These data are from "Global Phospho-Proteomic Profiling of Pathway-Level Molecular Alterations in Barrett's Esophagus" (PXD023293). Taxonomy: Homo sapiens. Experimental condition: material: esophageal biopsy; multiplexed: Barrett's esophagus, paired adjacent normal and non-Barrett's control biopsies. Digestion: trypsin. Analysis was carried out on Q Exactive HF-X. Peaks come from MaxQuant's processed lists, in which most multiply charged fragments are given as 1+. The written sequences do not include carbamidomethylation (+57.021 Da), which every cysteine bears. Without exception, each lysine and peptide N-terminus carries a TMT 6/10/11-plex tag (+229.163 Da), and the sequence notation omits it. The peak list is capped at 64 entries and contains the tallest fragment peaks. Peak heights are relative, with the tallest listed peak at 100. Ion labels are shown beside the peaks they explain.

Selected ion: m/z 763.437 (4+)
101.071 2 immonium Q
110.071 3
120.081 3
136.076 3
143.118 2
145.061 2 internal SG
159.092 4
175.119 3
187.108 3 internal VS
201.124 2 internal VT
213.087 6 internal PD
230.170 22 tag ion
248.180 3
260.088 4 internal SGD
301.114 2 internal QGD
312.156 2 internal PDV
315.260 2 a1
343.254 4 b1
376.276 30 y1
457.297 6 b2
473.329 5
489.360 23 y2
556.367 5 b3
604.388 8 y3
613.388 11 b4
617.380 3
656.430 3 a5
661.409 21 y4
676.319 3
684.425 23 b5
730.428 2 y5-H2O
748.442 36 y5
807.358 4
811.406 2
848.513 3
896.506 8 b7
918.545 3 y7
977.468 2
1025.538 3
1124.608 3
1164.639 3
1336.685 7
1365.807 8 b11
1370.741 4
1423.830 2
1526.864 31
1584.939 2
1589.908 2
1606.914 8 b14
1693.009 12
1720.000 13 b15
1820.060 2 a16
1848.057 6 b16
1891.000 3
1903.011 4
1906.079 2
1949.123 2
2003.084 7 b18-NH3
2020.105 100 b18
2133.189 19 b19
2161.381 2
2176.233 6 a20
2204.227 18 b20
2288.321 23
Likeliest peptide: LNVGAPDVTLRGPSLQGDLAVSGDIK
Assignment confidence: 0.99
Lower-ranked matches: none
Chemical formula: C128[13C]8H230N34[15N]2O42
Share of listed intensity explained: 74%
Bond coverage: 18 of 25
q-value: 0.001
Protein: Neuroblast differentiation-associated protein AHNAK (AHNAK, Q09666)
Residues: 5356-5381
Organism: Homo sapiens
Measured neutral mass: 3049.719 Da
Residues whose order the peaks leave open: P6-D7, V8-R11, G12-S14, G17-D18